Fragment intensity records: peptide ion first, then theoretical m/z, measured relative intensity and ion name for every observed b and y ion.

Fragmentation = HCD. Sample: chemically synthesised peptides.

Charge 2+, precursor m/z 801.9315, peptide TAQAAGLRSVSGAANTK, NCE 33
```
147.113|503 = y1
173.092|240 = b2
248.160|999 = y2
301.151|448 = b3
362.203|618 = y3
372.188|321 = b4
433.241|484 = y4
443.225|138 = b5
500.246|60 = b6
504.278|108 = y5
521.786|20 = b11(2+)
550.296|64 = b12(2+)
561.299|242 = y6
580.823|70 = y12(2+)
585.815|165 = b13(2+)
616.341|126 = y13(2+)
621.333|94 = b14(2+)
648.331|323 = y7
651.860|214 = y14(2+)
678.355|106 = b15(2+)
715.889|606 = y15(2+)
728.879|209 = b16(2+)
747.400|68 = y8
751.408|240 = y16(2+)
769.432|171 = b8
834.432|164 = y9
856.464|119 = b9
955.532|372 = b10
990.533|126 = y10
1042.564|315 = b11
1099.585|206 = b12
1103.617|72 = y11
1160.638|343 = y12
1170.623|552 = b13
1231.675|288 = y13
1241.660|865 = b14
1302.712|291 = y14
1355.703|660 = b15
1430.771|61 = y15
1456.750|175 = b16
```

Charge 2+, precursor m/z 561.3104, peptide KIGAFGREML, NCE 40
```
132.102|176 = y1
242.186|51 = b2
263.142|22 = y2
299.208|12 = b3
392.185|11 = y3
548.286|13 = y4
605.308|89 = y5
752.376|110 = y6
823.413|71 = y7
880.435|999 = y8
993.519|311 = y9
```

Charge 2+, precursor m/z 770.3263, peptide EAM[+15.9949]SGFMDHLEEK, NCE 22
```
147.113|164 = y1
201.087|63 = b2
276.155|436 = y2
348.122|245 = b3
405.198|175 = y3
435.154|58 = b4
492.176|69 = b5
518.282|204 = y4
553.253|30 = y9(2+)
596.769|68 = y10(2+)
639.244|143 = b6
655.341|264 = y5
670.286|999 = y11(2+)
697.274|46 = b12(2+)
705.805|347 = y12(2+)
885.312|84 = b8
901.408|401 = y7
1022.371|72 = b9
1048.477|220 = y8
1105.498|384 = y9
1135.455|129 = b10
1192.530|635 = y10
1264.497|298 = b11
1339.566|56 = y11
1393.540|139 = b12
```